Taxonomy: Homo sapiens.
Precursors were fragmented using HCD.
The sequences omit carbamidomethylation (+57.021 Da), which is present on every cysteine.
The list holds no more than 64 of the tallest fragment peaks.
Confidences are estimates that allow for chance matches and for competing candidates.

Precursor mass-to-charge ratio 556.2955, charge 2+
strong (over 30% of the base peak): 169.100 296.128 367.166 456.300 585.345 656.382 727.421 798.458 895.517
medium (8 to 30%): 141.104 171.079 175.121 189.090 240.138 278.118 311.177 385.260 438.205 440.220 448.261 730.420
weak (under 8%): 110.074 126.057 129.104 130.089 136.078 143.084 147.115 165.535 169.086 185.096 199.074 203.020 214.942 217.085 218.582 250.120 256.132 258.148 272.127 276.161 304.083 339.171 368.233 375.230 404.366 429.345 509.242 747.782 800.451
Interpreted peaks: 175.121 -> y1, 385.260 -> y3, 456.300 -> y4, 585.345 -> y5, 656.382 -> y6, 727.421 -> y7, 798.458 -> y8, 895.517 -> y9, 448.261 -> y9(2+), 217.085 -> b2, 368.233 -> y3-NH3, 199.074 -> b2-H2O, 296.128 -> b3-H2O, 367.166 -> b4-H2O, 438.205 -> b5-H2O, 509.242 -> b6-H2O, 189.090 -> a2, 141.104 -> int PA-CO, 143.084 -> int AA, 169.100 -> int PA, 185.096 -> int SP, 240.138 -> int PAA, 256.132 -> int SPA, 272.127 -> int AAE, 311.177 -> int PAAA, 440.220 -> int PAAAE
Peptide: ESPAAAEAPLR, very strong
Modified residues: none | Chemical formula: C47H78N14O17 | Monoisotopic mass: 1110.5669 Da | Error: +8.5 ppm | Protein's organism: Homo sapiens | Order not fixed by the main ion series: E1-S2, P9-L10